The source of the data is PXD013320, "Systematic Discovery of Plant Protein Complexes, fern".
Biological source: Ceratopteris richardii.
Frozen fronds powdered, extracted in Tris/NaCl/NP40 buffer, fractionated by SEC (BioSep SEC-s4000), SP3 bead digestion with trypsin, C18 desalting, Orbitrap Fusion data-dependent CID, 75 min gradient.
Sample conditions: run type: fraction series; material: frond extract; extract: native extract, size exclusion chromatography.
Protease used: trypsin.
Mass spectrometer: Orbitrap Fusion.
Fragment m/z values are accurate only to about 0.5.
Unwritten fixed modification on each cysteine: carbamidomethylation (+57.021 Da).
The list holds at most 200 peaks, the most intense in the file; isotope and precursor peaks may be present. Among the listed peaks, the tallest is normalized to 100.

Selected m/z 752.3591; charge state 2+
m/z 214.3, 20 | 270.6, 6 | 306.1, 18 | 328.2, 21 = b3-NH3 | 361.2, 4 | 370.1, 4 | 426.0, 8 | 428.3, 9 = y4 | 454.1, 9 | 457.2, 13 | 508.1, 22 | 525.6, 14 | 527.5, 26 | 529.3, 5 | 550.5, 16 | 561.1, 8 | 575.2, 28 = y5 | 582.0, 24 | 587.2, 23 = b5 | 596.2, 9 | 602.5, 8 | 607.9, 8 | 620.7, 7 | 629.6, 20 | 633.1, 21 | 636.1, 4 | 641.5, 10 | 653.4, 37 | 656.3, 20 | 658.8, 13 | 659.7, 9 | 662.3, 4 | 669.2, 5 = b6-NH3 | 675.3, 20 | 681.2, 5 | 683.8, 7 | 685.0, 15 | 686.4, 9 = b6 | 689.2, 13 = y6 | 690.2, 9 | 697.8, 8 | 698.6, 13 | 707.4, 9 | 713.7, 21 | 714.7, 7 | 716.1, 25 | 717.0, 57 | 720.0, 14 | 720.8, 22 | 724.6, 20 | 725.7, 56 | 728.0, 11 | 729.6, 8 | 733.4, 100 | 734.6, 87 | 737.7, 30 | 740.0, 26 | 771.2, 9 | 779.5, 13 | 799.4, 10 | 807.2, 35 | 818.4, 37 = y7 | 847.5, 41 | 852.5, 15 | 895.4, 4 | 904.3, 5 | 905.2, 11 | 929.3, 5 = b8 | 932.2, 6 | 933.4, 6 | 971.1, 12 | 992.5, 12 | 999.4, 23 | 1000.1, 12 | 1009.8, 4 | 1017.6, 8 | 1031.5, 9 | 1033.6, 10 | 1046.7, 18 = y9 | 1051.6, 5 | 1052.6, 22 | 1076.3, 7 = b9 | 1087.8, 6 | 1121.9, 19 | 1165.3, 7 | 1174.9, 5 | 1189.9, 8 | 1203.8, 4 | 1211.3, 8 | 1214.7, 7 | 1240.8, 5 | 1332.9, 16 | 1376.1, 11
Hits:
- TNELEVENM(ox)PGVR, 90%
Modifications: oxidation on M9 | Error: +0.1 ppm | Intensity explained: 12% | Source protein: histidinol dehydrogenase (KP509_29G061700, A0A8T2R976) | Location: 168-180 | Order not fixed by the main ion series: T1-L4, P10-R13